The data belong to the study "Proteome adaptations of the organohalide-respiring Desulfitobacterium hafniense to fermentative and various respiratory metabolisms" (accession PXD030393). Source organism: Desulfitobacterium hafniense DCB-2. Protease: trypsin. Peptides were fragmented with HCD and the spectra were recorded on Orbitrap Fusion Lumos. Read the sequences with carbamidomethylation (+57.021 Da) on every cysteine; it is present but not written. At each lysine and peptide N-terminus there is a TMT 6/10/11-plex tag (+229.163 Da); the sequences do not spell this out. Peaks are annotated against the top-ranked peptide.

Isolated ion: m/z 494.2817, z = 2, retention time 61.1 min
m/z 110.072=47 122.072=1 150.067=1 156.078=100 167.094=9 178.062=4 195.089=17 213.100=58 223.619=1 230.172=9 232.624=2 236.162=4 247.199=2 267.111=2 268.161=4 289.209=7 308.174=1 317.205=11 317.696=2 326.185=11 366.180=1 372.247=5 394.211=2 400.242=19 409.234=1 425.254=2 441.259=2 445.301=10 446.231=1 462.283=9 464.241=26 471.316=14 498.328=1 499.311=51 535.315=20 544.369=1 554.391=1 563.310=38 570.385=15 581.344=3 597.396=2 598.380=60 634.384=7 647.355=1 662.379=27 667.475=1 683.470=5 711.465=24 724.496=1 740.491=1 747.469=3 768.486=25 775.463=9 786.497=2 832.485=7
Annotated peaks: 156.078 y1; 598.380 b4-64; 213.100 y2; 499.311 b3-64; 110.072 immonium H; 563.310 b3; 662.379 b4; 464.241 b2; 768.486 b6-64; 711.465 b5-64; 535.315 a3; 400.242 b2-64; 195.089 y2-18; 317.205 b1; 326.185 y3; 230.172 intact tag; 462.283 p-64^2; 775.463 b5; 634.384 a4; 289.209 a1; 832.485 b6; 747.469 a5; 425.254 y4; 308.174 y3-18; 446.231 b2-18
Candidate: SM[Oxidation]VVLGH
ID confidence: very strong, 99%
Calculated monoisotopic mass: 986.5422 Da | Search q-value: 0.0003 | Neutral mass: 986.549 Da | Termini: one end was not made by the enzyme | Order not fixed by the main ion series: none